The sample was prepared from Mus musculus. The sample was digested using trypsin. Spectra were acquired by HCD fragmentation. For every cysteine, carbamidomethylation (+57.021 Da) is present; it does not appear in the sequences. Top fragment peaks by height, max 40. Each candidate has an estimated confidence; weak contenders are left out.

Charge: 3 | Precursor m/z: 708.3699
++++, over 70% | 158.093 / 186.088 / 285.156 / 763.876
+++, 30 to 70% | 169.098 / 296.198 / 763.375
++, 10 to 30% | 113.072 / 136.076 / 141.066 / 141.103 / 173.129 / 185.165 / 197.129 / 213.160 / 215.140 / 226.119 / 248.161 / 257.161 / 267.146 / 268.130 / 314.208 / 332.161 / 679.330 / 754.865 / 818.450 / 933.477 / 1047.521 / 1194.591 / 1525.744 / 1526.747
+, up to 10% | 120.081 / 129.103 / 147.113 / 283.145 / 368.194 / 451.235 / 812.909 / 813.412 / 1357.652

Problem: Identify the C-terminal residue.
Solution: That is lysine (K).

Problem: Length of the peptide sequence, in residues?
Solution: 19 residues.

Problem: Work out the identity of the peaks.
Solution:
147.113,y1
248.161,y2
818.450,y7
933.477,y8
1047.521,y9
1194.591,y10
1357.652,y11
679.330,y11^2+
1525.744,y13
763.375,y13^2+
812.909,y14^2+
186.088,b2
285.156,b3
129.103,y1-18
754.865,y13-17^2+
267.146,b3-18
268.130,b3-17
158.093,a2
257.161,a3
141.103,internal PA-28
169.098,internal PA
185.165,internal VI-28
197.129,internal VP
213.160,internal VI
215.140,internal IT
296.198,internal VIT-18
314.208,internal VIT
332.161,internal PAY
120.081,imm. F
136.076,imm. Y
763.876,y13^2+ isotope
813.412,y14^2+ isotope
1526.747,y13 isotope

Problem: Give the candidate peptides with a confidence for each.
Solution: NAVITVPAYFNDSQRQATK
Est. probability: 99%

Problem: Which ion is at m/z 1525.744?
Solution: m/z 1525.744 is identified as y13, representing the last 13 residues (PAYFNDSQRQATK), charge 1+.

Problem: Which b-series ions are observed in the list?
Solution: b2 and b3.

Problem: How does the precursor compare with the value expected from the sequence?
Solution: The m/z should be 708.3675 in theory, so the error is +3.4 ppm.

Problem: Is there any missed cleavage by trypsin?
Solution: Count: 1. Location: after R15.